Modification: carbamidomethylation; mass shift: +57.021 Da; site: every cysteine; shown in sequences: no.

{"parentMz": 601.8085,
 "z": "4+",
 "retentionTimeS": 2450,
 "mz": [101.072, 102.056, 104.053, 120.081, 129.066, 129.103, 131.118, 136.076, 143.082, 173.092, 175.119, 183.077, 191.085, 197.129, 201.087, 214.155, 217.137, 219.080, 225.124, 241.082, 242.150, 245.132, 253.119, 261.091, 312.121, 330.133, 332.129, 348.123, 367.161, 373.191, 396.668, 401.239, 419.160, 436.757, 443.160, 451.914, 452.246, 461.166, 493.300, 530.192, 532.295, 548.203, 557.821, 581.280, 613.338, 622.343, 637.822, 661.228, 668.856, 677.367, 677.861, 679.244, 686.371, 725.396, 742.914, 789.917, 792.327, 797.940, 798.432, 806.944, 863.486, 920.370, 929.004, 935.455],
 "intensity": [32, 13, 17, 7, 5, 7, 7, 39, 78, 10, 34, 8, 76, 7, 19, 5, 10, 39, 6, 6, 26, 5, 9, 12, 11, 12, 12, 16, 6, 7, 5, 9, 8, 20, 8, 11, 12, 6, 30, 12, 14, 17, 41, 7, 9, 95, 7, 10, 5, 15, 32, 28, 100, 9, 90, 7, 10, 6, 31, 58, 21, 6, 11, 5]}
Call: SMEAEMIQLQEELAAAERAKR, 99%
Formula: C99H170N30O35S2; Calculated monoisotopic mass: 2403.1886 Da; Precursor mass error: +6.8 ppm; From protein: Myosin-9 (MYH9, P35579); Taxon: Homo sapiens
Ion assignments: [(686.371, "y12(2+)"), (622.343, "y11(2+)"), (742.914, "y13(2+)"), (143.082, "int AA"), (191.085, "a2"), (806.944, "y14(2+)"), (557.821, "y10(2+)"), (219.080, "b2"), (175.119, "y1"), (101.072, "Imm-Q"), (677.861, "y12-NH3(2+)"), (798.432, "y14-NH3(2+)"), (493.300, "y9(2+)"), (679.244, "b6"), (242.150, "int IQ"), (863.486, "y15(2+)"), (436.757, "y8(2+)"), (201.087, "int EA"), (548.203, "b5"), (104.053, "Imm-M"), (348.123, "b3"), (677.367, "y12-H2O(2+)"), (102.056, "Imm-E"), (261.091, "int ME"), (332.129, "int MEA"), (530.192, "b5-H2O"), (929.004, "y16(2+)"), (792.327, "b7"), (173.092, "int EA-CO"), (217.137, "int MI-CO"), (661.228, "b6-H2O"), (401.239, "y7(2+)"), (613.338, "y11-H2O(2+)"), (419.160, "b4"), (183.077, "int EA-H2O"), (373.191, "int MIQ"), (797.940, "y14-H2O(2+)"), (214.155, "int IQ-CO"), (245.132, "int MI")]

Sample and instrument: Organism of origin: Homo sapiens. Sample details: strain: HUVEC; material: endothelial cell lysate immunoprecipitate; treatment: VEGF; time: 60 min; extract: control IP (mouse IgG); method: nanoLC-MS/MS Q Exactive, label-free DDA. Peptides were produced with trypsin as the protease. Fragmentation | HCD.